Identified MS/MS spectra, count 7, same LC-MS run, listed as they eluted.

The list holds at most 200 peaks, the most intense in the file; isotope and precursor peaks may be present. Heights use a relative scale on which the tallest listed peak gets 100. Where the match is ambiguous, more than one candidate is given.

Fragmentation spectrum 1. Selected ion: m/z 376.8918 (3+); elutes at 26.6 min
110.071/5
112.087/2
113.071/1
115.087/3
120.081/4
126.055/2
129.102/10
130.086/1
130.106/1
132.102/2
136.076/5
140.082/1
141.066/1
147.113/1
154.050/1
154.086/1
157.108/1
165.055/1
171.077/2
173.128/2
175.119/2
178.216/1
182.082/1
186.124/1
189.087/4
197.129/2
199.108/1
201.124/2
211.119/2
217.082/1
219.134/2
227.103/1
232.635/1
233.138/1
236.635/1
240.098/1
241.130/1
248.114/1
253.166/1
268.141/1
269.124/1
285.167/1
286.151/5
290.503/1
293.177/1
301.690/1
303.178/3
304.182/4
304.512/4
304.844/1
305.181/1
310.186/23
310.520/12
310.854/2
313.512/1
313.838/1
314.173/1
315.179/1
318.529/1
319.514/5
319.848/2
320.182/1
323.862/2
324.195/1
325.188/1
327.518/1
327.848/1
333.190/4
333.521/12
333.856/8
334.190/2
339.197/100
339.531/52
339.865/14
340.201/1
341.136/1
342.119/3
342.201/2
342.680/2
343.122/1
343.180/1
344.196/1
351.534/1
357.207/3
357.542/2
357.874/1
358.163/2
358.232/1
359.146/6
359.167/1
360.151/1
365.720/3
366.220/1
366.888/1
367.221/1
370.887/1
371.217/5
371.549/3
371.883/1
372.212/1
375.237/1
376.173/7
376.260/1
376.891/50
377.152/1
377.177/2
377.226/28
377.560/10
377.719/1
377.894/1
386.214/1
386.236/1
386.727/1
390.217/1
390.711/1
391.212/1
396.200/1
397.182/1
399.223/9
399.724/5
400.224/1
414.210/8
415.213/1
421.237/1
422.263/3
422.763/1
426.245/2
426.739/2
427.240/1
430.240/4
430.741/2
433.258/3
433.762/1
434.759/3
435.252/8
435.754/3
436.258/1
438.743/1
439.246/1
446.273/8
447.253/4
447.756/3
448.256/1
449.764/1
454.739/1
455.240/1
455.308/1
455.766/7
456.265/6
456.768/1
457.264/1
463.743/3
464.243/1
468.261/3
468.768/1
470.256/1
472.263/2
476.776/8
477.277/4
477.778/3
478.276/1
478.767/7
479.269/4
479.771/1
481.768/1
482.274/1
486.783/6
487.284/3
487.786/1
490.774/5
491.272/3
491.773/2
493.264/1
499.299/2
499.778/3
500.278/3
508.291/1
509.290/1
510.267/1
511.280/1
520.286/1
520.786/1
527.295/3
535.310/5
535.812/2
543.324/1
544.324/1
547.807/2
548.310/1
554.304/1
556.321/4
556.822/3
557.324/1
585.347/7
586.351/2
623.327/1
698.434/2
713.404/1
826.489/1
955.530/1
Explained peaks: 376.891 parent^3+, 377.226 parent^3+ M+1, 377.560 parent^3+ M+2, 414.210 b3, 446.273 y4, 585.347 y5-NH3, 455.766 b7^2+, 486.783 y8^2+, 456.265 b7^2+ M+1, 371.217 parent-NH3^3+, 286.151 b2, 490.774 b8-NH3^2+, 447.253 b7-NH3^2+, 491.272 b8-NH3^2+ M+1, 371.549 parent-NH3^3+ M+1, 527.295 b4, 487.284 y8^2+ M+1, 422.263 y7^2+, 447.756 b7-NH3^2+ M+1, 342.201 b5^2+, 586.351 y5-NH3 M+1, 132.102 y1, 112.087 immonium R-NH3, 499.299 a4, 219.134 y2, 698.434 y6-NH3, 491.773 b8-NH3^2+ M+2, 201.124 y2-H2O, 415.213 b3 M+1, 375.237 y3, 955.530 y8-NH3, 396.200 b3-H2O, 268.141 b2-H2O, 397.182 b3-NH3, 487.786 y8^2+ M+2, 386.214 a3, 456.768 b7^2+ M+2, 422.763 y7^2+ M+1, 826.489 y7-NH3, 448.256 b7-NH3^2+ M+2, 510.267 b4-NH3, 358.232 y6^2+, 315.179 int(ARS), 371.883 parent-NH3^3+ M+2, 377.894 parent^3+ M+3, 301.690 y5^2+, 293.177 y5-NH3^2+, 370.887 parent-H2O^3+, 269.124 b2-NH3
Likeliest peptide: REQLRARSL
Conf.: near certain, 99%

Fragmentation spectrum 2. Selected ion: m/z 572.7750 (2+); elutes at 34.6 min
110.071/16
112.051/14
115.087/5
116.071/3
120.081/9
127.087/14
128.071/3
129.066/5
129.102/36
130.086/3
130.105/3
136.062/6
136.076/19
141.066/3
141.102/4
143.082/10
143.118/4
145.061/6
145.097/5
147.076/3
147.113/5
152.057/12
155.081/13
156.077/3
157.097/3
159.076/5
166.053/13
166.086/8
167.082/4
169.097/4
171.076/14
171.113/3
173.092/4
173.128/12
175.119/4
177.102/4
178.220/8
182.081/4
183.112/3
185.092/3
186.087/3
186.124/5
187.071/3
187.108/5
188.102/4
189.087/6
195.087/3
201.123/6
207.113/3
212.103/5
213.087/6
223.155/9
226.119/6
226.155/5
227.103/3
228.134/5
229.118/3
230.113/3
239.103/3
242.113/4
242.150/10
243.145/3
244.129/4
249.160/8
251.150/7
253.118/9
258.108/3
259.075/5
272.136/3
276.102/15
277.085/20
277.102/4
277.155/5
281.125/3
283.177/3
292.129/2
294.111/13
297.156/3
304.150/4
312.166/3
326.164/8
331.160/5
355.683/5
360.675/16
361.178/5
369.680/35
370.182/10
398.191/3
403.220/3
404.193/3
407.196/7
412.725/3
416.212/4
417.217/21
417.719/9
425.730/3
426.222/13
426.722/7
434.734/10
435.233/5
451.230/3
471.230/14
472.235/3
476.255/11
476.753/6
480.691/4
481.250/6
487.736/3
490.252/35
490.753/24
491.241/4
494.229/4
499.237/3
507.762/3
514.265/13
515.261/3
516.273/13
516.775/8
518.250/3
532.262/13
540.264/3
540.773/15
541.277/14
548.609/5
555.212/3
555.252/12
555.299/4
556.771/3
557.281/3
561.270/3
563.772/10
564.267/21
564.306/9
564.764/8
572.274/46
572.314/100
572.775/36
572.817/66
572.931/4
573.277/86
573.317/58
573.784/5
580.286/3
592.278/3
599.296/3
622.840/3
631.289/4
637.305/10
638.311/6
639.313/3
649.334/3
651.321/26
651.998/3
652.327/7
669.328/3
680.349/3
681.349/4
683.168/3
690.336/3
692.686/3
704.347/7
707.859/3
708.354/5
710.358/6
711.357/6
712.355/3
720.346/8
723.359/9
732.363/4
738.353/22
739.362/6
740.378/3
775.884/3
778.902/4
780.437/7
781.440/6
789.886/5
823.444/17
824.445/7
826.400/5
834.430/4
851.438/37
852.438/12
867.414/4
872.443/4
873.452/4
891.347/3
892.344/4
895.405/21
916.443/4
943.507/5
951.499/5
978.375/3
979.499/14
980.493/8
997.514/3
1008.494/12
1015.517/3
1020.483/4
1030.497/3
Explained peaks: 851.438 b7, 572.775 parent^2+, 490.252 b8^2+, 369.680 b6^2+, 651.321 b5, 490.753 b8^2+ M+1, 738.353 b6, 564.267 parent-NH3^2+, 417.217 b7-H2O^2+, 277.085 y2-NH3, 823.444 a7, 110.071 immonium H, 360.675 b6-H2O^2+, 276.102 y2-H2O, 540.773 parent-CH4SO^2+, 541.277 parent-CH4SO^2+ M+1, 979.499 b8, 166.053 y1, 294.111 y2, 514.265 b4, 426.222 b7^2+, 852.438 b7 M+1, 563.772 parent-H2O^2+, 370.182 b6^2+ M+1, 417.719 b7-H2O^2+ M+1, 564.764 parent-NH3^2+ M+1, 326.164 b5^2+, 720.346 b6-H2O, 652.327 b5 M+1, 407.196 y3, 824.445 a7 M+1, 426.722 b7^2+ M+1, 710.358 a6, 739.362 b6 M+1, 481.250 b8-H2O^2+, 951.499 a8, 361.178 b6-H2O^2+ M+1, 494.229 y4, 277.102 y2-H2O M+1, 631.289 y5, 272.136 b2, 230.113 y2-CH4SO
Likeliest peptide: RDLEHSLQM[Oxidation]
Conf.: near certain, 99%

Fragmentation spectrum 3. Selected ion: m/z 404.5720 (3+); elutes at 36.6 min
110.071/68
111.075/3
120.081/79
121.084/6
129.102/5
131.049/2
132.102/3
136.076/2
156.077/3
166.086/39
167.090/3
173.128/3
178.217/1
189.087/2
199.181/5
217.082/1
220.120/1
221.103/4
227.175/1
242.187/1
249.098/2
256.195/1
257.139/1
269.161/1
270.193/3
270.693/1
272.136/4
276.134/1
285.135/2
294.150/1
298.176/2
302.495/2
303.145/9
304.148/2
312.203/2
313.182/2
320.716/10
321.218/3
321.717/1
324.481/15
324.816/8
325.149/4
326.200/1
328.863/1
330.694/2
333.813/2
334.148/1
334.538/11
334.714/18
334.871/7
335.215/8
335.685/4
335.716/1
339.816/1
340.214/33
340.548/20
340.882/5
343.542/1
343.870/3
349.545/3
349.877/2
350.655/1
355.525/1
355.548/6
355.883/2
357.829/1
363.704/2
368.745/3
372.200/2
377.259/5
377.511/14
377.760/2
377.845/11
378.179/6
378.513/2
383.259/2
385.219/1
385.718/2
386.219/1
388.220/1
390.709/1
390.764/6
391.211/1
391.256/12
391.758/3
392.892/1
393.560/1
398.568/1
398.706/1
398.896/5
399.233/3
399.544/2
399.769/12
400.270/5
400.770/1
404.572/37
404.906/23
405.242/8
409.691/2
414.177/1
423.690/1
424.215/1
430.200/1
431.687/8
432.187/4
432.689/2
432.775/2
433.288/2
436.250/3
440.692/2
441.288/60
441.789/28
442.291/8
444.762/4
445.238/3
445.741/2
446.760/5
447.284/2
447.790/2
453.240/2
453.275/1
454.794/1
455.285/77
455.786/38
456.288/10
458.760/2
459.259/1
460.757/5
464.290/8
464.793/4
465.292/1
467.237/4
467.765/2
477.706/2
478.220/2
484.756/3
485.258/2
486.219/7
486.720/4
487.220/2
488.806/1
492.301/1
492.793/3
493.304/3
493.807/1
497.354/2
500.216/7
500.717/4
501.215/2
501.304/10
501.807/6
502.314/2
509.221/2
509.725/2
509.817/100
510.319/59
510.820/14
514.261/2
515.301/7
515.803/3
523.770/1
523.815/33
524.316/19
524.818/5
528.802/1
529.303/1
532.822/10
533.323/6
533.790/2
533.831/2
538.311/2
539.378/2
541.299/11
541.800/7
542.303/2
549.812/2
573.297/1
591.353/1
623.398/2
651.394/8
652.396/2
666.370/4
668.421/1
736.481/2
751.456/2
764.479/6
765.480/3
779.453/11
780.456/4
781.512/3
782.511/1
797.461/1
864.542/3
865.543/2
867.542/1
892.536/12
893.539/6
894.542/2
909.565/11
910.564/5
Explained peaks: 120.081 immonium F, 455.285 b7^2+, 110.071 immonium H, 166.086 y1, 455.786 b7^2+ M+1, 404.572 parent^3+, 523.815 b8^2+, 404.906 parent^3+ M+1, 524.316 b8^2+ M+1, 334.714 b5^2+, 391.256 b6^2+, 892.536 b7-NH3, 909.565 b7, 541.299 y8-NH3^2+, 456.288 b7^2+ M+2, 303.145 y2, 651.394 b5-NH3, 405.242 parent^3+ M+2, 335.215 b5^2+ M+1, 541.800 y8-NH3^2+ M+1, 515.301 b8-NH3^2+, 121.084 immonium F M+1, 764.479 b6-NH3, 893.539 b7-NH3 M+1, 524.818 b8^2+ M+2, 199.181 a2, 910.564 b7 M+1, 398.896 parent-NH3^3+, 111.075 immonium H M+1, 399.233 int(REI), 781.512 b6, 270.193 b4^2+, 167.090 y1 M+1, 515.803 b8-NH3^2+ M+1, 391.758 b6^2+ M+1, 765.480 b6-NH3 M+1, 484.756 y7-NH3^2+, 652.396 b5-NH3 M+1, 542.303 y8-NH3^2+ M+2, 549.812 y8^2+, 304.148 y2 M+1, 285.135 y2-H2O, 485.258 y7-NH3^2+ M+1, 539.378 b4, 894.542 b7-NH3 M+2, 668.421 b5, 326.200 b5-NH3^2+, 782.511 b6 M+1, 414.177 y3-NH3, 335.716 b5^2+ M+2, 270.693 b4^2+ M+1, 398.568 parent-H2O^3+, 227.175 b2
Likeliest peptide: ILRREIQHF
Conf.: near certain, 99%

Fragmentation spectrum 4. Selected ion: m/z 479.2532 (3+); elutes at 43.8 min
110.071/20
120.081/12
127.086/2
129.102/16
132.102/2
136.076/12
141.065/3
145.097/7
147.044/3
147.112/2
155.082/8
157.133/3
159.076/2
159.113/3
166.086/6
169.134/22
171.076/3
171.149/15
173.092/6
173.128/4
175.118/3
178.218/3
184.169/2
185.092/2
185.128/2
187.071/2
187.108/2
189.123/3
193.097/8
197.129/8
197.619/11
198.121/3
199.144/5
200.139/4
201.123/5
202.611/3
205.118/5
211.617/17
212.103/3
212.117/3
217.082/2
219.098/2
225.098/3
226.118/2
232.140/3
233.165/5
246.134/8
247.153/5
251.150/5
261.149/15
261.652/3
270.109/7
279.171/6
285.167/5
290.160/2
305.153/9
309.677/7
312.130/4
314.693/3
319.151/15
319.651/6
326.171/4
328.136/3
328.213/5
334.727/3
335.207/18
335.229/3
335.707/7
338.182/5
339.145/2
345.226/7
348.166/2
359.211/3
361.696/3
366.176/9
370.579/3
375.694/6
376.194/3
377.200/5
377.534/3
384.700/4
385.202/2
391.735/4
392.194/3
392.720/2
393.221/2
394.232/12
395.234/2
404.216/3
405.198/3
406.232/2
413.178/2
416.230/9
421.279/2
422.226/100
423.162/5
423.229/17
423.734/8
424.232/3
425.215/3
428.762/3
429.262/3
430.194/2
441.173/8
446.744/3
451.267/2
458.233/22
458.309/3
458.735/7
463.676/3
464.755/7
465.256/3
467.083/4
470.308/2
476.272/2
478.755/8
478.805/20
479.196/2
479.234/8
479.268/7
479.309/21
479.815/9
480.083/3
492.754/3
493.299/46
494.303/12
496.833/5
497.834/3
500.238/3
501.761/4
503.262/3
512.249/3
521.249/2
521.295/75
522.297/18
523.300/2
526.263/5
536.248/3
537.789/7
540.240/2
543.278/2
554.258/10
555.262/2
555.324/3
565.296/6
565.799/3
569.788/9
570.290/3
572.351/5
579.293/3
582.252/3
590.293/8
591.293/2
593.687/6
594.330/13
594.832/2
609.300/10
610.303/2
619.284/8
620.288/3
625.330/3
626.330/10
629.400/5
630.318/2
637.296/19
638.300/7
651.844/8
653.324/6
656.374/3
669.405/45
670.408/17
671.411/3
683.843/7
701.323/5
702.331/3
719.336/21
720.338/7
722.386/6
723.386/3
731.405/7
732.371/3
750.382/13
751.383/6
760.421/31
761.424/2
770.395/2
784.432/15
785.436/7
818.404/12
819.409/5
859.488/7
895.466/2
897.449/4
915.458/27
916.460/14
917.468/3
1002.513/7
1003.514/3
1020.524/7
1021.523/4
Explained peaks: 422.226 b3, 521.295 b4, 493.299 a4, 915.458 y8, 458.233 y8^2+, 719.336 y6, 110.071 immonium H, 637.296 int(PVESSH), 522.297 b4 M+1, 423.229 b3 M+1, 211.617 b3^2+, 261.149 b4^2+, 916.460 y8 M+1, 494.303 a4 M+1, 120.081 immonium F, 394.232 a3, 818.404 y7, 416.230 y3, 590.293 y5, 441.173 int(ESSH), 1020.524 b9, 720.338 y6 M+1, 638.300 int(PVESSH) M+1, 458.735 y8^2+ M+1, 1002.513 b9-H2O, 309.677 b5^2+, 279.171 y2, 166.086 y1, 338.182 int(SHL), 819.409 y7 M+1, 701.323 y6-H2O, 285.167 b2, 312.130 int(SSH), 501.761 b9-H2O^2+, 897.449 y8-H2O, 326.171 int(PVE), 1021.523 b9 M+1, 1003.514 b9-H2O M+1, 503.262 y4, 405.198 b3-NH3, 359.211 b6^2+, 404.216 b3-H2O, 702.331 y6-H2O M+1, 424.232 b3 M+2, 425.215 int(SSHL), 917.468 y8 M+2, 261.652 b4^2+ M+1, 212.117 b3^2+ M+1, 579.293 b10^2+, 500.238 int(PVESS), 202.611 b3-H2O^2+, 591.293 y5 M+1, 395.234 a3 M+1, 523.300 b4 M+2
Likeliest peptide: RQHVPVESSHLF
Conf.: near certain, 99%

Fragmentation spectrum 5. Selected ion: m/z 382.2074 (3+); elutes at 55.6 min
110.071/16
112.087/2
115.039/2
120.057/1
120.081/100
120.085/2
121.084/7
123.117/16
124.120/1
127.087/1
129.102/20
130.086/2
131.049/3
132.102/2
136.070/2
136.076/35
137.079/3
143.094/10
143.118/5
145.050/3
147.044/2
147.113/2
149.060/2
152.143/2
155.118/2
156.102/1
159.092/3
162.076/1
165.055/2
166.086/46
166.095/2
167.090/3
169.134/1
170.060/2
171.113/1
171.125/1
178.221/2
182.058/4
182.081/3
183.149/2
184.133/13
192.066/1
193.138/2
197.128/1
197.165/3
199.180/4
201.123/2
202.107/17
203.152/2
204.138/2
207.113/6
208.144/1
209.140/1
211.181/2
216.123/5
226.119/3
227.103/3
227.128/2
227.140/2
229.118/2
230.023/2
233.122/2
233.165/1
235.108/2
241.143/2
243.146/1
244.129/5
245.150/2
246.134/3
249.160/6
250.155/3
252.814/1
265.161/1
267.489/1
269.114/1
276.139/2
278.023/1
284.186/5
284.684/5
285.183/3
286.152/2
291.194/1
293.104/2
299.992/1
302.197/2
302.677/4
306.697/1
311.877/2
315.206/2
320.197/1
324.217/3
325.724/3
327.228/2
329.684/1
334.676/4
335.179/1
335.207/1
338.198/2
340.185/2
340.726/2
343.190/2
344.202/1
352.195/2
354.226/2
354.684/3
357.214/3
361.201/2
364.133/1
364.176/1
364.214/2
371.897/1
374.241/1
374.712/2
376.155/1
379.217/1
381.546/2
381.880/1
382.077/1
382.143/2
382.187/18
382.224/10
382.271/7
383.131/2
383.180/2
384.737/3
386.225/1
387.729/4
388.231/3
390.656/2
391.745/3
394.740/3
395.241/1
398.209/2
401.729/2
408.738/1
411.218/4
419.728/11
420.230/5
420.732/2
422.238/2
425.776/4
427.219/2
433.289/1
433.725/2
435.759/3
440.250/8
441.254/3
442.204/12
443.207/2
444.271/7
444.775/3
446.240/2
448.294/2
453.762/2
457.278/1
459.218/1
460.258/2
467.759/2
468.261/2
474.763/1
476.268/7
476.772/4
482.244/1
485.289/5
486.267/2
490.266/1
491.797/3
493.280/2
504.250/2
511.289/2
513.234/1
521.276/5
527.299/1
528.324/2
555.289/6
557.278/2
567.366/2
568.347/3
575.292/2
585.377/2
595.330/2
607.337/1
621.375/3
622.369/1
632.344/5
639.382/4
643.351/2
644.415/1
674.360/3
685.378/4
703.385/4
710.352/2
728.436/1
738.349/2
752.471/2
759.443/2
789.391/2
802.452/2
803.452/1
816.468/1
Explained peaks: 120.081 immonium F, 166.086 y1, 136.076 immonium Y, 440.250 b4-CH4SO, 121.084 immonium F M+1, 244.129 b2, 632.344 b5, 639.382 b6-CH4SO, 685.378 b6-H2O, 703.385 b6, 167.090 y1 M+1, 568.347 b5-CH4SO, 226.119 b2-H2O, 357.214 b3, 441.254 b4-CH4SO M+1, 227.103 b2-NH3, 137.079 immonium Y M+1, 352.195 b6^2+, 433.725 b7^2+, 504.250 b4, 802.452 b7-CH4SO, 343.190 b6-H2O^2+, 340.185 b3-NH3, 460.258 int(LM[Oxidation]KA), 803.452 b7-CH4SO M+1, 490.266 b8^2+, 376.155 int(DLM[Oxidation])
Likeliest peptide: KDLM[Oxidation]KAYLF
Conf.: near certain, 99%

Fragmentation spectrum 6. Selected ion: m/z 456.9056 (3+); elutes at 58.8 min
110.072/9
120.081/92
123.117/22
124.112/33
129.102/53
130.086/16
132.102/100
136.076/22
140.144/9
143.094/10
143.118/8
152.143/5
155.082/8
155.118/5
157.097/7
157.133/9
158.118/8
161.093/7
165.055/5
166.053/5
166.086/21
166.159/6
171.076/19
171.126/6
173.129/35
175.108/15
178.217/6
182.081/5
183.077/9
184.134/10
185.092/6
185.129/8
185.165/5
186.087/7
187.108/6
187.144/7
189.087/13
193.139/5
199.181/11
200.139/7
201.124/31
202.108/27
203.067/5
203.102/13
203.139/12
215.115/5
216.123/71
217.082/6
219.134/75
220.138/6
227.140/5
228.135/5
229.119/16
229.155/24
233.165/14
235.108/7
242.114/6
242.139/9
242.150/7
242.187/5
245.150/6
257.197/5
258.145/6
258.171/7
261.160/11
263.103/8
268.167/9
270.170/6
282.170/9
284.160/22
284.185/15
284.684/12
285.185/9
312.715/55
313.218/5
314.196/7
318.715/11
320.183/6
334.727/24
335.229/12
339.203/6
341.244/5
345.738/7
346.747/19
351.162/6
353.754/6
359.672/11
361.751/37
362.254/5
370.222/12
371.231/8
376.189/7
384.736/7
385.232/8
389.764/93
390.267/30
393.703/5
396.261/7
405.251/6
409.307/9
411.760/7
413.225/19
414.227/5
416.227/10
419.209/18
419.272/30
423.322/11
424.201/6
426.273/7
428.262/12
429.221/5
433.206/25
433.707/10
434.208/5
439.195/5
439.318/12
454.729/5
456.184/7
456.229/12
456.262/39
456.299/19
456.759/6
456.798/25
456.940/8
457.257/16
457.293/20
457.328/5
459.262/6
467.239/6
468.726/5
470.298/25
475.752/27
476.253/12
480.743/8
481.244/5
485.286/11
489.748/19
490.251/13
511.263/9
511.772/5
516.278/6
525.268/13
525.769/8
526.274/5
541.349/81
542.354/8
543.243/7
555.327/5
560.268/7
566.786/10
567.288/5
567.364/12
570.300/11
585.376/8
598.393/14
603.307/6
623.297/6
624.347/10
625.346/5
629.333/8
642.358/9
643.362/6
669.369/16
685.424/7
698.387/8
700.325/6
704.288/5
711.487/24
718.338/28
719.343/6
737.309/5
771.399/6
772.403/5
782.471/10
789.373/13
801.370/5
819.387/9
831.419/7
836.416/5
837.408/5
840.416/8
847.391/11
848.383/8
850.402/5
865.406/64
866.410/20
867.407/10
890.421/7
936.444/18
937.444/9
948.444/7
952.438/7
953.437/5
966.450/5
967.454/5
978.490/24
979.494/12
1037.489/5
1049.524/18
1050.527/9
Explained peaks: 132.102 y1, 120.081 immonium F, 219.134 y2, 865.406 b8, 129.102 b2^2+, 201.124 y2-H2O, 718.338 b7, 433.206 b8^2+, 978.490 b9, 866.410 b8 M+1, 489.748 b9^2+, 1049.524 b10, 525.268 b10^2+, 490.251 b9^2+ M+1, 979.494 b9 M+1, 847.391 b8-H2O, 359.672 b7^2+, 433.707 b8^2+ M+1, 566.786 b11-H2O^2+, 867.407 b8 M+2, 1050.527 b10 M+1, 848.383 b8-NH3, 525.769 b10^2+ M+1, 480.743 b9-H2O^2+, 376.189 int(DFL), 220.138 y2 M+1, 700.325 b7-H2O, 719.343 b7 M+1, 351.162 b7-NH3^2+, 603.307 b6, 320.183 y3, 516.278 b5, 424.201 b8-H2O^2+, 257.197 b2, 526.274 b10^2+ M+2, 434.208 b8^2+ M+2, 481.244 b9-H2O^2+ M+1, 567.288 b11-H2O^2+ M+1, 837.408 a8
Likeliest peptide: KKSDGSDFLATSL
Conf.: near certain, 99%

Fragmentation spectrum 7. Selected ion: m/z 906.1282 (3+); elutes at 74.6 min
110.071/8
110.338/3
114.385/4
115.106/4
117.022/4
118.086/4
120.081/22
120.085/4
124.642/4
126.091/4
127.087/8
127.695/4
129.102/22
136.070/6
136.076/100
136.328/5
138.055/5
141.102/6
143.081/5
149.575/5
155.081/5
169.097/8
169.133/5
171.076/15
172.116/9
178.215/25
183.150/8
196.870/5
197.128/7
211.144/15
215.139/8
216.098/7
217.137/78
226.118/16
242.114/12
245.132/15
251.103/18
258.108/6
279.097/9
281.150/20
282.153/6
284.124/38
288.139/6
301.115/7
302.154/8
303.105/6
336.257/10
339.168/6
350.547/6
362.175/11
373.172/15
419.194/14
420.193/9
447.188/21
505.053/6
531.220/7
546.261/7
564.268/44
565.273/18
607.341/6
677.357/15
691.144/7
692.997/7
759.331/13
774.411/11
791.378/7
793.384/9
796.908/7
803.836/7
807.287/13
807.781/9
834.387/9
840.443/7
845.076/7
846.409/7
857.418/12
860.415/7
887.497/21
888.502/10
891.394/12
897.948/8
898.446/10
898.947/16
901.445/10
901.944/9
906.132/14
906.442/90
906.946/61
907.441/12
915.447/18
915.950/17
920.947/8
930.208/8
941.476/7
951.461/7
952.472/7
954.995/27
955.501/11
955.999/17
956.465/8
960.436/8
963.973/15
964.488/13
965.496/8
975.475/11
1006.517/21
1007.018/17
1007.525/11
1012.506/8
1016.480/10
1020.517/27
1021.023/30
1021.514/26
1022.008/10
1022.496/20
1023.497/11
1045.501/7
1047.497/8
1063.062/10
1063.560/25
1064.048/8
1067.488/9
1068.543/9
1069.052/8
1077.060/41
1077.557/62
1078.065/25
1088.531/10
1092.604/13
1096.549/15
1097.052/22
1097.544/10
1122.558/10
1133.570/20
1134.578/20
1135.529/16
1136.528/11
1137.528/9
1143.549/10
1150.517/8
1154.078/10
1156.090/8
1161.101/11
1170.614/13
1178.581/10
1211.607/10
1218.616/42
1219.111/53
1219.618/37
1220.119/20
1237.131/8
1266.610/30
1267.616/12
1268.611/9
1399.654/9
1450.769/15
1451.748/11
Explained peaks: 136.076 immonium Y, 217.137 a2, 1077.557 y19-H2O^2+, 1219.111 b22^2+ M+1, 564.268 y5, 1218.616 b22^2+, 1077.060 b19^2+, 284.124 int(PAD), 1219.618 b22^2+ M+2, 1021.023 b18^2+ M+1, 1266.610 b11, 1020.517 b18^2+, 1078.065 y19-H2O^2+ M+1, 447.188 int(PADY), 281.150 y2, 1220.119 b22^2+ M+3, 565.273 y5 M+1, 251.103 int(DY-CO), 915.447 b16^2+, 915.950 b16^2+ M+1, 1135.529 b10-H2O, 1450.769 y13, 373.172 int(DEK), 245.132 b2, 677.357 y6, 211.144 int(LP), 963.973 b17^2+, 906.132 parent^3+, 759.331 b7, 1267.616 b11 M+1, 1161.101 b21^2+, 1136.528 b10-H2O M+1, 1016.480 b9, 1137.528 b10-H2O M+2, 1268.611 b11 M+2, 279.097 int(DY), 1068.543 b19-NH3^2+, 215.139 int(TL), 110.071 immonium H, 169.097 int(PA), 1069.052 b19-NH3^2+ M+1, 183.150 int(LP-CO), 302.154 b3, 197.128 int(TL-H2O), 301.115 int(GEN), 546.261 y5-H2O, 141.102 int(PA-CO), 282.153 y2 M+1, 607.341 int(PIIPAD), 118.086 y1
Likeliest peptide: MIGENVDEKHLPTLDHPIIPADYV
Conf.: very likely, 90%

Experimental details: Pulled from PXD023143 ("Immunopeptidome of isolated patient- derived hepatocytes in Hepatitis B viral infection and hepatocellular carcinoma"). Species of origin: Homo sapiens. HLA-I immunoprecipitation from isolated hepatocytes; peptides eluted with 0.15% TFA, 10 kDa filtered, C18/HLB desalted; nanoLC (50 cm C18, 2 h gradient) on Orbitrap Fusion Lumos, positive mode, DDA with HCD fragmentation. Recorded for this sample: extract: HLA-I bound peptides (immunoprecipitation). Take into account that no protease digestion was applied to these peptides. Instrument = Orbitrap Fusion Lumos; fragmentation = HCD.